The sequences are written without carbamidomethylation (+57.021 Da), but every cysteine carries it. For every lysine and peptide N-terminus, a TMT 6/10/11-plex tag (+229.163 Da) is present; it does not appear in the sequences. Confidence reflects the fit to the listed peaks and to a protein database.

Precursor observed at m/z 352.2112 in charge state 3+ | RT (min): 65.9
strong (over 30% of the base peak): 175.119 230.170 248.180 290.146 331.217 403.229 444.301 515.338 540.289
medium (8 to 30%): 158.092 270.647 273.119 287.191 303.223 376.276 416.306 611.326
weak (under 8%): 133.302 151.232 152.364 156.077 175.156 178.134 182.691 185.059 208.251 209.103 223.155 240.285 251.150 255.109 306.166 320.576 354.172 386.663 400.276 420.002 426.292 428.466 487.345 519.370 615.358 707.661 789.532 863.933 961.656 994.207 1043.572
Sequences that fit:
1. TIAHLDR [0.99]
Modifications: only the fixed ones; Chemical formula: C43[13C]4H80N13[15N]O13; Theoretical neutral mass: 1053.6134 Da; Mass error: -1.5 ppm; Intensity explained: 77%; Bond coverage: 6 of 6; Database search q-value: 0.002; Protein match: Coatomer subunit beta' (COPB2, P35606); Protein positions: 553-559; Protein's organism: Homo sapiens
Peak assignments: 175.119 y1 | 290.146 y2 | 403.229 y3 | 540.289 y4 | 270.647 y4(2+) | 611.326 y5 | 306.166 y5(2+) | 331.217 b1 | 444.301 b2 | 515.338 b3 | 158.092 y1-17 | 273.119 y2-17 | 426.292 b2-18 | 303.223 a1 | 416.306 a2 | 487.345 a3 | 209.103 int. AH | 223.155 int. HL-28 | 251.150 int. HL | 230.170 whole tag

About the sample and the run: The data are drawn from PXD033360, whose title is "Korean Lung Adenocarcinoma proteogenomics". The sample material stems from Homo sapiens. The sample: material: lung tissue; clinical group: never-smoker lung adenocarcinoma without EGFR or ALK alteration; extract: tryptic peptides, high-pH reversed-phase fraction, global proteome; fraction: 12. The peptides come from proteins digested with trypsin. The instrument in this experiment was Q Exactive; ions were fragmented by HCD.